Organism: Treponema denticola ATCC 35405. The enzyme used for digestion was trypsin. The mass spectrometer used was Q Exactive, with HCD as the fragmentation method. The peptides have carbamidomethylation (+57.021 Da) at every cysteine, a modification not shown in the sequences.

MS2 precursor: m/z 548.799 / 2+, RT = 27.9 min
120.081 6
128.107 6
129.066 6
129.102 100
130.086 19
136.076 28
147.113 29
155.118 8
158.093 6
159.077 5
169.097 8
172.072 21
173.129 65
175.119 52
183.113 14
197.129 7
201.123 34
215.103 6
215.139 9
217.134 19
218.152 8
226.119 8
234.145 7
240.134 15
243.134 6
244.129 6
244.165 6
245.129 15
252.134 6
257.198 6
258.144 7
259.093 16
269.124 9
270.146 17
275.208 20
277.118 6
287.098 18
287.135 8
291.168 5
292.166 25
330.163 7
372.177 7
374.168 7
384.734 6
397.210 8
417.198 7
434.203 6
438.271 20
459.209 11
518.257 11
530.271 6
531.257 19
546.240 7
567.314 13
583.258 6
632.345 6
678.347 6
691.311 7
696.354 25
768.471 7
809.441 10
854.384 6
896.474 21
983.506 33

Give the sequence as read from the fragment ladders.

Precursor: m/z 548.799; charge: 2+; neutral mass: 1095.583 Da.

Reading from the C-terminal end, the y series starts at water plus a proton (19.018):
y1 147.113: +128.095 = K
y2 275.208: +128.095 = K
y3 438.271: +163.063 = Y
y4 567.314: +129.043 = E
y5 696.354: +129.040 = E
y6 809.441: +113.087 = L/I
y7 896.474: +87.033 = S
y8 983.506: +87.032 = S
Going from the last y ion to the whole peptide (MH+): 113.08 = L/I

The match is the peptide ISSIEEYKK. Its calculated mass is 1095.581 Da. The mass differences alone cannot distinguish L from I.

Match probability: 0.99
Peak labels:
129.102	y1-18
173.129	a2
201.123	b2
983.506	y8
147.113	y1
136.076	immonium Y
696.354	y5
896.474	y7
275.208	y2
438.271	y3
130.086	y1-17
270.146	b3-18
183.113	b2-18
567.314	y4
459.209	int. SIEE
809.441	y6
372.177	int. IEE
417.198	int. SSIE
678.347	y5-18
257.198	y2-18